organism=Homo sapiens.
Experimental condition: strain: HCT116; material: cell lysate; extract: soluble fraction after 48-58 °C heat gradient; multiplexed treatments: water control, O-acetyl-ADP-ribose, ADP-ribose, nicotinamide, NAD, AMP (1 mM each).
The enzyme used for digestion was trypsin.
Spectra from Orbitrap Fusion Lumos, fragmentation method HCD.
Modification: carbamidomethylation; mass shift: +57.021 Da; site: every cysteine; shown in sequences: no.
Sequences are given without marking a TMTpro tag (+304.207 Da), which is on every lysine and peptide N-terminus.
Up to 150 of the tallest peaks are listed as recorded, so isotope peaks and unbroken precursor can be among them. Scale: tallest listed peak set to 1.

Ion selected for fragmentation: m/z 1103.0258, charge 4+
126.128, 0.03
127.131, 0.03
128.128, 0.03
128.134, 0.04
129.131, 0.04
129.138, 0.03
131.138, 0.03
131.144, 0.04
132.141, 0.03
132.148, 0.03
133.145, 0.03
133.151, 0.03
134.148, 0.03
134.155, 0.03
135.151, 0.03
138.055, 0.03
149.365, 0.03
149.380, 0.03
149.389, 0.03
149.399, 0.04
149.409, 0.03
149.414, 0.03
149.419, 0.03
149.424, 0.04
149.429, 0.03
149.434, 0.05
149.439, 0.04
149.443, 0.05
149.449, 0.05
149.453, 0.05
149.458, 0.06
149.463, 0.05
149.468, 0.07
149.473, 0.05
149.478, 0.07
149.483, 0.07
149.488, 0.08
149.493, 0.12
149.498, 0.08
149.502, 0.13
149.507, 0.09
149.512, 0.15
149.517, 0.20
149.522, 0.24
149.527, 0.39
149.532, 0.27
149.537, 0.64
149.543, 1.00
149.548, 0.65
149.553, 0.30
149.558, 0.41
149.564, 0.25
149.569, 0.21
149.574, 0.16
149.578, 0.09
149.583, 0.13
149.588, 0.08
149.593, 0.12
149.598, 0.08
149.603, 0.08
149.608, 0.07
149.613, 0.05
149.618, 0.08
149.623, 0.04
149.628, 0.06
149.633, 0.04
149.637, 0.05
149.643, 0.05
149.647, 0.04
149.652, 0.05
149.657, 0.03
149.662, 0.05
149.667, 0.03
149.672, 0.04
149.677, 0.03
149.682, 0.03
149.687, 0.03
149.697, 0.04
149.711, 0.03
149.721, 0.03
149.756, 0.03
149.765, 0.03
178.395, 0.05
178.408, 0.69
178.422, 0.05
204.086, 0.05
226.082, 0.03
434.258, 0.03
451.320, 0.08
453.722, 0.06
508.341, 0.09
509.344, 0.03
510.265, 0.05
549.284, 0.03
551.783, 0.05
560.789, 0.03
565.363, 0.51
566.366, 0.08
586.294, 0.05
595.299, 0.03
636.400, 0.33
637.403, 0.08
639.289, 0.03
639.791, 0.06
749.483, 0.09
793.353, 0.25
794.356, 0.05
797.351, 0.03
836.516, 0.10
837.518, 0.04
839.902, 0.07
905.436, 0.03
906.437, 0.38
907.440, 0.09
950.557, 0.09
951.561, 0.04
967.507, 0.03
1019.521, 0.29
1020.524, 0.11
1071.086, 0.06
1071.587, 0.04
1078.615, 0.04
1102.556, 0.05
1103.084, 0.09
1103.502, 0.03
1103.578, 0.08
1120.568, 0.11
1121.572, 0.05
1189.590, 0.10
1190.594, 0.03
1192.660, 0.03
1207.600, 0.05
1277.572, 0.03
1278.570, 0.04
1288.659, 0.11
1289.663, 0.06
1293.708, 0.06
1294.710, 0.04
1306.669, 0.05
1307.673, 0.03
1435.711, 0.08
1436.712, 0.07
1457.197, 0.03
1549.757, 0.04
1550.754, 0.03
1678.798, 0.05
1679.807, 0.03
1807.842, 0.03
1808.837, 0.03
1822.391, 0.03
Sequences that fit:
1. EDEDIITSVENEECDGLM(ox)ATTASGDITNQNSLAGGK	99%
PTMs: oxidation on M18
Molecular formula: C167[13C]14H296N44[15N]4O74S2
Calculated monoisotopic mass: 4408.0667 Da
Explained intensity: 31%
Bond coverage: 22 of 35
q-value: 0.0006
Protein match: Biorientation of chromosomes in cell division protein 1-like 1 (BOD1L1, Q8NFC6)
Protein positions: 2030-2065
Protein's organism: Homo sapiens
Fragment matches:
- 126.128: reporter
- 127.131: reporter
- 128.128: reporter
- 128.134: reporter
- 129.131: reporter
- 129.138: reporter
- 131.138: reporter
- 131.144: reporter
- 132.141: reporter
- 132.148: reporter
- 133.145: reporter
- 133.151: reporter
- 134.148: reporter
- 134.155: reporter
- 135.151: reporter
- 434.258: b1
- 451.320: y1
- 508.341: y2
- 509.344: y2+i
- 549.284: b2
- 565.363: y3
- 566.366: y3+i
- 636.400: y4
- 637.403: y4+i
- 749.483: y5
- 793.353: b4
- 794.356: b4+i
- 836.516: y6
- 837.518: y6+i
- 906.437: b5
- 907.440: b5+i
- 950.557: y7
- 951.561: y7+i
- 1019.521: b6
- 1020.524: b6+i
- 1078.615: y8
- 1120.568: b7
- 1121.572: b7+i
- 1189.590: b8-H2O
- 1190.594: b8-H2O+i
- 1192.660: y9
- 1207.600: b8
- 1288.659: b9-H2O
- 1289.663: b9-H2O+i
- 1293.708: y10
- 1294.710: y10+i
- 1306.669: b9
- 1307.673: b9+i
- 1435.711: b10
- 1436.712: b10+i
- 1549.757: b11
- 1550.754: b11+i
- 1678.798: b12
- 1679.807: b12+i
- 1807.842: b13
- 1808.837: b13+i